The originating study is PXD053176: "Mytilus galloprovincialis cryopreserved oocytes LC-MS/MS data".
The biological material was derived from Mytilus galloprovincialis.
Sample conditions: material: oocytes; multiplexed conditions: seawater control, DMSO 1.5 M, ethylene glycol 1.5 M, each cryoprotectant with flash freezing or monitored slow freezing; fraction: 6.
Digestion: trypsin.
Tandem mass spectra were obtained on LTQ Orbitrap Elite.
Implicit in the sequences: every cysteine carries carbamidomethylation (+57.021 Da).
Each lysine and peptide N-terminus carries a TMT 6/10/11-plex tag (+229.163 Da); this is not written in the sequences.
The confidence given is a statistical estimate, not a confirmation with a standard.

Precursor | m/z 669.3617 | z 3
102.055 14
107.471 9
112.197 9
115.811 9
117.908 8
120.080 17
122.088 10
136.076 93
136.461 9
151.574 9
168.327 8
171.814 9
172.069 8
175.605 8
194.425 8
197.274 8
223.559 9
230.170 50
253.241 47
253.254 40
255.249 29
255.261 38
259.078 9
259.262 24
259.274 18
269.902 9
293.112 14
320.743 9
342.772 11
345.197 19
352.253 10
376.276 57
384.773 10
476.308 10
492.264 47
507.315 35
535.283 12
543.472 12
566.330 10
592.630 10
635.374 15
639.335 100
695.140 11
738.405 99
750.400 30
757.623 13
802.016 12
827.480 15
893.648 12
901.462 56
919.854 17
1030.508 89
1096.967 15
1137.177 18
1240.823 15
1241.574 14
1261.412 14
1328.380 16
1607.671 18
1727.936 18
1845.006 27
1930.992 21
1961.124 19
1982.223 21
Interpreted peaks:
y1 +K	376.28
y2 +M	507.32
y3 +Q	635.37
y4 +D	750.40
b1 +D	345.20
b2 +F	492.26
b3 +F	639.34
b4 +V	738.41
b5 +Y	901.46
b6 +E	1030.51
int. YE	293.11
immonium E	102.06
immonium F	120.08
immonium Y	136.08
tag ion	230.17
Peptide call: DFFVYEILDQMK
Probability correct: 99%
Could also be: none found
Monoisotopic mass: 2005.0636 Da
Mass error: -0.2 ppm
Matched intensity: 50%
Bonds covered: 10 of 11
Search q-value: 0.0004
Protein match: Mab-21-like HhH/H2TH-like domain-containing protein (MGAL_10B012060, A0A8B6H2G5)
Protein positions: 418-429
Protein's organism: Mytilus galloprovincialis
Neutral mass: 2005.063 Da